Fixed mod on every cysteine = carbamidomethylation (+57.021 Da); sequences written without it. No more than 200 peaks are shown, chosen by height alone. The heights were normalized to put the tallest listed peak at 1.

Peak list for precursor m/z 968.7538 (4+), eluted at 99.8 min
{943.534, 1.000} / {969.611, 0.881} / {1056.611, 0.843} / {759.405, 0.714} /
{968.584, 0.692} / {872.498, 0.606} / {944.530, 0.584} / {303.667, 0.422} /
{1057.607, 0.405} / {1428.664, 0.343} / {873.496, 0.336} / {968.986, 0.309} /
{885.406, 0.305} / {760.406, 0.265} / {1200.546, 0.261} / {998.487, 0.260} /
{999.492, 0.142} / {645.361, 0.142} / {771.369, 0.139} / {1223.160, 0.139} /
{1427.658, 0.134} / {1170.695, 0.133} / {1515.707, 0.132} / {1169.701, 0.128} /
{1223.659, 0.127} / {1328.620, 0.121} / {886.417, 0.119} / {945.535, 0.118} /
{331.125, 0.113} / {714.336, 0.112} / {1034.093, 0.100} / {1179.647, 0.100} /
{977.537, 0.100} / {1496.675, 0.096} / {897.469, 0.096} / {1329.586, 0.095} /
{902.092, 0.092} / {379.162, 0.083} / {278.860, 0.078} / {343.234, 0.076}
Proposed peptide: KLDNNADNLSDQVSYQLEVANKNQLLAINQQLTR as its M+1 isotope
How sure: 90%
Modified residues: none
Elemental formula: C164H272N50O58
Calculated mass: 3869.9872 Da
Share of listed intensity explained: 69%
Bond coverage: 12 of 33
Neutral mass: 3870.986 Da (M+1 peak)
Annotation:
943.534: y8
1056.611: y9
759.405: y6
872.498: y7
944.530: y8 isotope
1057.607: y9 isotope
1428.664: b13 isotope
873.496: y7 isotope
885.406: b8
760.406: y6 isotope
1200.546: b11
998.487: b9
999.492: b9 isotope
645.361: y5
771.369: b7
1427.658: b13
1170.695: y10 isotope
1169.701: y10
1328.620: b12
886.417: b8 isotope
945.535: y8 2nd isotope
331.125: int SDQ
714.336: b13 2+
1496.675: b14-H2O
379.162: int SYQ

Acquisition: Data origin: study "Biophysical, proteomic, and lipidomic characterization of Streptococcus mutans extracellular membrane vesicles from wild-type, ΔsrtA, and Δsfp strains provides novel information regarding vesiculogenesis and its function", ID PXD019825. This sample is of Streptococcus mutans serotype C origin. Sample details: material: cytoplasmic membrane; medium: Terleckyj defined medium; genotype: wild type. The protein sample was treated with trypsin for digestion. The measurements were made on Q Exactive HF.